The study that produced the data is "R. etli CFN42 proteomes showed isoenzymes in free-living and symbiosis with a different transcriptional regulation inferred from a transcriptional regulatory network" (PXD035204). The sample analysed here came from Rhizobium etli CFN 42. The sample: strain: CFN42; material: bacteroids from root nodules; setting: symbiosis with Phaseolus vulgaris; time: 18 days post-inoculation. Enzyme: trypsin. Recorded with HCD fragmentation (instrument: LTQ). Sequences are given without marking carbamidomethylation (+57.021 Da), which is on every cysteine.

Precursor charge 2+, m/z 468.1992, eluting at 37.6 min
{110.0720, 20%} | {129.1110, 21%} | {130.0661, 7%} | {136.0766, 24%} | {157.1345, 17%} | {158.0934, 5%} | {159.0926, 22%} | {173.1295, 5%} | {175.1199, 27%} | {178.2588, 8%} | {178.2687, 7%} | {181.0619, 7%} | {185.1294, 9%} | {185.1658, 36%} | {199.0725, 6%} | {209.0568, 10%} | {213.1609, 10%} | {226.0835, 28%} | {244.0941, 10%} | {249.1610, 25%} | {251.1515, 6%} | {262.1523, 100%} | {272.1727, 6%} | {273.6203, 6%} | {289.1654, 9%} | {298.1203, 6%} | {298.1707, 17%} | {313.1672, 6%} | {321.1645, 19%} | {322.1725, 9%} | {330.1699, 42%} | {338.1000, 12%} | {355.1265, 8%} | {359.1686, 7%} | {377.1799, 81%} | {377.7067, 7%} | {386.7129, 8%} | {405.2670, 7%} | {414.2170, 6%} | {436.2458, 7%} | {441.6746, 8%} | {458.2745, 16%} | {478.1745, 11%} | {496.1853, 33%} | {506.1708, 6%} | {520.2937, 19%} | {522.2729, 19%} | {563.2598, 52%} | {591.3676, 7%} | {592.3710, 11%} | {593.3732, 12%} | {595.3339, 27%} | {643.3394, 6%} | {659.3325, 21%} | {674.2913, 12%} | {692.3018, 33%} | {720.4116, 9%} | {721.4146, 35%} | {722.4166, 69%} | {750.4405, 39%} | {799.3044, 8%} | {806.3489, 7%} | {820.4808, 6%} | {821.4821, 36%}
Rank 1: ENEWDSR (confidence 99%)
Molecular formula: C38H54N12O16; Monoisotopic mass: 934.3781 Da; Precursor error: +6.2 ppm; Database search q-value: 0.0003; Precursor neutral mass: 934.384 Da
Fragment ions:
158.09 y1-NH3
159.09 immonium W
175.12 y1
226.08 b2-H2O
244.09 b2
262.15 y2
273.62 y4-NH3^2
355.13 b3-H2O
359.17 y3-H2O
377.18 y3
563.26 y4
674.29 y5-H2O
692.30 y5
806.35 y6